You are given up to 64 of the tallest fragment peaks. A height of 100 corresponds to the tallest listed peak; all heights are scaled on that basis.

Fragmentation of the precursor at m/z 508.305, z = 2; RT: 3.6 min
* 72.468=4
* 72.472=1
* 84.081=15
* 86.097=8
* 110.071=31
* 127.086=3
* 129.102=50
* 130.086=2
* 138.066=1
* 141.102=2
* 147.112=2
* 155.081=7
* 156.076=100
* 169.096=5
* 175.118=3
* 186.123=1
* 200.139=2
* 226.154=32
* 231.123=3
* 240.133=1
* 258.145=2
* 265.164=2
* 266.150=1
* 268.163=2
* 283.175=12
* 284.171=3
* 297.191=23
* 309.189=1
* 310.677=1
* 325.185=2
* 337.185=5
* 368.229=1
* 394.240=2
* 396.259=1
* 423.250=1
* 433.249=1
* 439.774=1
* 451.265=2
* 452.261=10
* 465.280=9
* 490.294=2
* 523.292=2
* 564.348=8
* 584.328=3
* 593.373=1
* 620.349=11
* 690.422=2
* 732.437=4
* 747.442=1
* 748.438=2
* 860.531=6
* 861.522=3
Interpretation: LGPKPAPAKH (99%)
Modifications: none | Formula: C47H78N14O11 | Calculated mass: 1014.5974 Da | Share of listed intensity explained: 78% | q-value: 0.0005 | Protein's organism: Nitrospira moscoviensis | Measured neutral mass: 1014.595 Da
Labelled peaks: y1+ at 156.076; internal PK at 226.154; immonium H at 110.071; internal KPA at 297.191; immonium K-NH3 at 84.081; internal GPK at 283.175; y6+ at 620.349; y4+ at 452.261; internal PAPAK at 465.280; b6+ at 564.348; immonium L/I at 86.097; internal GP at 155.081; b9+ at 860.531; internal PA at 169.096; internal PAPA at 337.185; b8+ at 732.437; y2+ at 284.171; internal GP-CO at 127.086; internal AK at 200.139; internal PKPA at 394.240; y7+ at 748.438; b3+ at 268.163; y5+ at 523.292; internal PA-CO at 141.102; internal APAK at 368.229; internal PAP at 266.150; y1-H2O+ at 138.066; b4+ at 396.259; y6++ at 310.677; y8++ at 423.250; internal APA at 240.133

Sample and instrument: The sample originates from Nitrospira moscoviensis. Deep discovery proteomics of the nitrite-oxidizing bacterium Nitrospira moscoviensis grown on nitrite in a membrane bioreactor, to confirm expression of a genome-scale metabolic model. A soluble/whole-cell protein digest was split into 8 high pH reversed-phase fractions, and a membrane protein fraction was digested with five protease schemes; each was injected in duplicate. Recorded for this sample: run type: fraction series; strain: M-1; genome: NZ_CP011801.1; material: cells; medium: NOB mineral salts medium with nitrite; setting: membrane bioreactor, steady state; extract: soluble protein fraction, high pH reversed-phase fractionated; fraction: high pH fraction 3. Digestion was done with trypsin. Instrument | Q Exactive.